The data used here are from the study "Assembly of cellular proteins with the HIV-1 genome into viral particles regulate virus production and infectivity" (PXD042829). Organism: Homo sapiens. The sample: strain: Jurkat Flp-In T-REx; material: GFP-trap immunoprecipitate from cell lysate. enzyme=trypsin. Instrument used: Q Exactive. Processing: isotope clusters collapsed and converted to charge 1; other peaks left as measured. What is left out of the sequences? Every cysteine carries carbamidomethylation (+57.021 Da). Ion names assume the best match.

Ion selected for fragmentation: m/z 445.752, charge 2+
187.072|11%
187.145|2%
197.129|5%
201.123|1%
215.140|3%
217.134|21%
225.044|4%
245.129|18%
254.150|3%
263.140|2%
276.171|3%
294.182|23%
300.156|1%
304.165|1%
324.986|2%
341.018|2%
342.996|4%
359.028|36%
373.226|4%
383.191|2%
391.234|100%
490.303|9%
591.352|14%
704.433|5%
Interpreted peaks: 294.182 y2 +FK, 391.234 y3 +P, 490.303 y4 +V, 591.352 y5 +T, 704.433 y6 +I, 187.072 b2 +N[Deamidated]A, 300.156 b3 +I, 276.171 y2-H2O, 373.226 y3-H2O, 383.191 b4-H2O, 187.145 int. IT-CO, 197.129 int. VP, 201.123 int. TV, 215.140 int. IT, 217.134 int. PF-CO, 245.129 int. PF
Putative peptide: N[Deamidated]AITVPFK
How sure: 0.98
Close rivals: -
Modifications: deamidation on N1
Elemental formula: C42H67N9O12
Calculated monoisotopic mass: 889.4909 Da
Matched intensity: 81%
From protein: Transcriptional regulator protein Pur-beta (PURB, Q96QR8)
Measured neutral mass: 889.489 Da
Order taken from the database: N1-A2, F7-K8